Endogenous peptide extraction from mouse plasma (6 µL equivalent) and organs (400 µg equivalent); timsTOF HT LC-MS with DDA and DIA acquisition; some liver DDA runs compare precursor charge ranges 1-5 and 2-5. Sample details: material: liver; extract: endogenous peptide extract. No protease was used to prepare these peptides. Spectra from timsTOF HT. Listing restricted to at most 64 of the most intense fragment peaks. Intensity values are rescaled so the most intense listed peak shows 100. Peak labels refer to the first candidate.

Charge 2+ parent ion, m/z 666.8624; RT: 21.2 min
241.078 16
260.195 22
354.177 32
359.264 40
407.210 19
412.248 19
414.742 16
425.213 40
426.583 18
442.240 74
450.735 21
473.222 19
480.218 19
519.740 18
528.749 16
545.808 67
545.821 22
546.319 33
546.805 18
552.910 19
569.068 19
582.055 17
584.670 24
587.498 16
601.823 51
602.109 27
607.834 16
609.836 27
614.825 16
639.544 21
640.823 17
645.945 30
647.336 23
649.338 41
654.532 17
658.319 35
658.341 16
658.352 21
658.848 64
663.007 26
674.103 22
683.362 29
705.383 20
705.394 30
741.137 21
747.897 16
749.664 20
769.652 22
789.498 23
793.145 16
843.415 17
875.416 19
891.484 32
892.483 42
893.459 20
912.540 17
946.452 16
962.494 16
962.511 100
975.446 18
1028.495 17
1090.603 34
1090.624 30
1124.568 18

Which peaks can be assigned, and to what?
m/z 260.195: y2
m/z 354.177: b3-NH3
m/z 359.264: y3
m/z 425.213: b4-NH3
m/z 442.240: b4
m/z 528.749: b9-NH3^2
m/z 545.808: y9^2
m/z 609.836: y10^2
m/z 658.341: p-NH3^2
m/z 705.394: y6
m/z 843.415: b7
m/z 962.511: y8
m/z 1090.603: y9

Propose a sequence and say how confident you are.
- NQKAWNTMVLK: almost certain, 99%

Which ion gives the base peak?
m/z 962.511 is labelled y8, which refers to the last 8 residues (AWNTMVLK), charge 1+.

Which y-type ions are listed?
y2, y3, y6, y8, y9 and y10.